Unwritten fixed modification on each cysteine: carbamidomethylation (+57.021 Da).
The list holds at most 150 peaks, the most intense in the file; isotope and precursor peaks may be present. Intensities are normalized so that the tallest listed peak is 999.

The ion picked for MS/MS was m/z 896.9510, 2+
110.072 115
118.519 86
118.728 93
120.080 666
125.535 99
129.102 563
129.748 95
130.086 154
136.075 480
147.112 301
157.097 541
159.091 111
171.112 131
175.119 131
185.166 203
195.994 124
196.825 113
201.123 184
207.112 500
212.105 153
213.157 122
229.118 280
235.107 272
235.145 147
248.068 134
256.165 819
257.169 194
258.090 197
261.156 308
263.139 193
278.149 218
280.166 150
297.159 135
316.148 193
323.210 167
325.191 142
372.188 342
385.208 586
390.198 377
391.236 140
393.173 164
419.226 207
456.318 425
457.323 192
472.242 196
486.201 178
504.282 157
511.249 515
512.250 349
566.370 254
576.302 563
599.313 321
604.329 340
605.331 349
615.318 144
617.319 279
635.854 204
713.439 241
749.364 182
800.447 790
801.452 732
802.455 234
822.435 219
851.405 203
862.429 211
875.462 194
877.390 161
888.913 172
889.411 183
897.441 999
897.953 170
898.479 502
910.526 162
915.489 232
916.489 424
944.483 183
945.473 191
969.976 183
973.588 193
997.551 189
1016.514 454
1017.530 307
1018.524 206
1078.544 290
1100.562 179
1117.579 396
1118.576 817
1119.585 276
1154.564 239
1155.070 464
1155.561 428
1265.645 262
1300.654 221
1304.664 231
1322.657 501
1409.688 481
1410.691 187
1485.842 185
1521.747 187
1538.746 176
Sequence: [Carbamyl]-LVESGFTTDPVTIENK
Match confidence: probable
Formula: C78H125N19O29
Monoisotopic mass: 1791.8891 Da
Observed mass: 1791.887 Da
Identified fragments: 120.080 imm(F), 129.102 a1, 130.086 y1-NH3, 147.112 y1, 157.097 b1, 256.165 b2, 257.169 b2 iso1, 261.156 y2, 316.148 internal-VES, 372.188 y3-H2O, 385.208 b3, 390.198 y3, 393.173 internal-SGFT, 472.242 b4, 511.249 b5-H2O, 512.250 b5-H2O iso1, 604.329 y5, 800.447 y7, 801.452 y7 iso1, 802.455 y7 iso2, 915.489 y8, 1016.514 y9, 1100.562 y10-NH3, 1117.579 y10

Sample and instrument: The sample was taken from Homo sapiens. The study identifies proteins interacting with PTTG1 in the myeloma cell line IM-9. Recorded for this sample: strain: IM-9; material: cells; genotype: overexpression of HA-PTTG1; treatment: anti-HA immunoprecipitation (bait HA-PTTG1); extract: anti-HA agarose immunoprecipitate, SDS-PAGE gel bands. Proteins were subjected to digestion with trypsin. Fragmentation: HCD; instrument: LTQ Orbitrap.